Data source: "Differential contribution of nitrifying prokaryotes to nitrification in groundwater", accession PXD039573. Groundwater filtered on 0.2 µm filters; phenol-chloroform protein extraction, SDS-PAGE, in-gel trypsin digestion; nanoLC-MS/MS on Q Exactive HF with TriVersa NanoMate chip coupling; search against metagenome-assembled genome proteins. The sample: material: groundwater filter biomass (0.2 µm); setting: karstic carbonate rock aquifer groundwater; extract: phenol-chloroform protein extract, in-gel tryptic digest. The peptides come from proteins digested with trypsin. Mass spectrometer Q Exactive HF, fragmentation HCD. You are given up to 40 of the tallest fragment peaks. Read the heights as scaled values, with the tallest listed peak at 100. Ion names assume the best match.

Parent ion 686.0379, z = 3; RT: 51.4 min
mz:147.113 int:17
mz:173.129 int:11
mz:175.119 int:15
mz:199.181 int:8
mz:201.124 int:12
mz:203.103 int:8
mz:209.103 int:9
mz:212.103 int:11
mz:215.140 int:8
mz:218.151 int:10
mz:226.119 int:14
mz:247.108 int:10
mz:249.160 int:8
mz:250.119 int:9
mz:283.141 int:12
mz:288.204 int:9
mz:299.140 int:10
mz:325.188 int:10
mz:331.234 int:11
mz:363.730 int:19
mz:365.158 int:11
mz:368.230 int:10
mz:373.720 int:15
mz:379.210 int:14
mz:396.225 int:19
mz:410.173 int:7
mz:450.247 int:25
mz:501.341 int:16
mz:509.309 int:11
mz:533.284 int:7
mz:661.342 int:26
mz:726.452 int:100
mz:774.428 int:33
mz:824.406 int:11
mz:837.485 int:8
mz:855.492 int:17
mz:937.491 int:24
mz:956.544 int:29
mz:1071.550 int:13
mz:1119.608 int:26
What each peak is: y1 (147.113), y2-NH3 (201.124), int(HA) (209.103), int(PN) (212.103), y2 (218.151), int(PQ) (226.119), int(APN) (283.141), int(PNI) (325.188), y3 (331.234), y7 2+ (363.730), b3 (379.210), int(APNI) (396.225), b4 (450.247), y5 (501.341), int(PQGLL) (509.309), b6 (661.342), y7 (726.452), b7 (774.428), y8-H2O (837.485), y8 (855.492), b8 (937.491), y9 (956.544), y10 (1119.608)
Candidate: LQHAPNIYYTEPQGLLAK
Confidence in the match: 0.99
Modified residues: none | Calculated monoisotopic mass: 2055.0789 Da | Bond coverage: 12 of 17 | Precursor neutral mass: 2055.092 Da | Stretches of unproven order: L1-H3, P5-N6, P12-Q13, G14-L15